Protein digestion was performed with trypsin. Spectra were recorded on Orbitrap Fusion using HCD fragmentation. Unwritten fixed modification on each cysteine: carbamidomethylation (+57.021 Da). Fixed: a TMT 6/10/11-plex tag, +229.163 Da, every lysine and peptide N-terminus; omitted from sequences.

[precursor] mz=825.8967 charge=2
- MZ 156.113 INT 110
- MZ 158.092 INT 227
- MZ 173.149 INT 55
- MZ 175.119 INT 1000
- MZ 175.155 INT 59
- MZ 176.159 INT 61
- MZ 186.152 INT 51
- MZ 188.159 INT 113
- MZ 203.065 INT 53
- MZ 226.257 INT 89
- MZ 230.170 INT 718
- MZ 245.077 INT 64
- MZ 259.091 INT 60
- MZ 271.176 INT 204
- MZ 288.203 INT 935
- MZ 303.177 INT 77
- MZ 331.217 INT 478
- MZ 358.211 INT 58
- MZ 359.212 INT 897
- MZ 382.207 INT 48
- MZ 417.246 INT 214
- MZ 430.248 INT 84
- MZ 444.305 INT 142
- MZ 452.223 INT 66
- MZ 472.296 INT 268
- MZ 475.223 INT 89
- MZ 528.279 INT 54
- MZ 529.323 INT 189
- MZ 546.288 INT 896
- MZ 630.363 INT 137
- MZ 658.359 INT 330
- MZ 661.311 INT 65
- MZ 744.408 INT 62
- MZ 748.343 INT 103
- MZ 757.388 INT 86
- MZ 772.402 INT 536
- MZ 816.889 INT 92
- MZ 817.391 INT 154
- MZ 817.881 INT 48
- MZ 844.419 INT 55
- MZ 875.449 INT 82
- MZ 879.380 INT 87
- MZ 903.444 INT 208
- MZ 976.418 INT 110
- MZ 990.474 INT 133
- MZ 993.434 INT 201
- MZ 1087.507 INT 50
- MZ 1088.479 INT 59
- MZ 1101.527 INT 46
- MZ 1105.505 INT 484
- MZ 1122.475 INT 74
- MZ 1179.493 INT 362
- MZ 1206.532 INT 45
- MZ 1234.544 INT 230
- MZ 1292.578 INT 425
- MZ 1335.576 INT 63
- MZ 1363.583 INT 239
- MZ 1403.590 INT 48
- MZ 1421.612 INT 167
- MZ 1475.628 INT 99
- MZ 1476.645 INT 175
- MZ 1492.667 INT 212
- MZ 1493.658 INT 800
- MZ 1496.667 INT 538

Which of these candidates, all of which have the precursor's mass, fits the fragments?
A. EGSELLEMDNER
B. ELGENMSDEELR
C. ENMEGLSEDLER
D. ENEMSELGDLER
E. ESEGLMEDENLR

Answer: B

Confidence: 99%
Peak assignments:
175.12: y(1)
288.20: y(2)
417.25: y(3)
546.29: y(4)
661.31: y(5)
748.34: y(6)
879.38: y(7)
993.43: y(8)
1122.48: y(9)
1179.49: y(10)
1292.58: y(11)
359.21: b(1)
472.30: b(2)
658.36: b(4)
772.40: b(5)
903.44: b(6)
990.47: b(7)
1105.51: b(8)
1234.54: b(9)
1363.58: b(10)
158.09: y(1)-NH3
271.18: y(2)-NH3
528.28: y(4)-H2O
1088.48: b(8)-NH3
331.22: a(1)
444.31: a(2)
630.36: a(4)
744.41: a(5)
875.45: a(6)
816.89: precursor-H2O++
203.07: int(SD)
245.08: int(DE)
259.09: int(EE)
230.17: cleaved tag
817.39: precursor-H2O++ isotope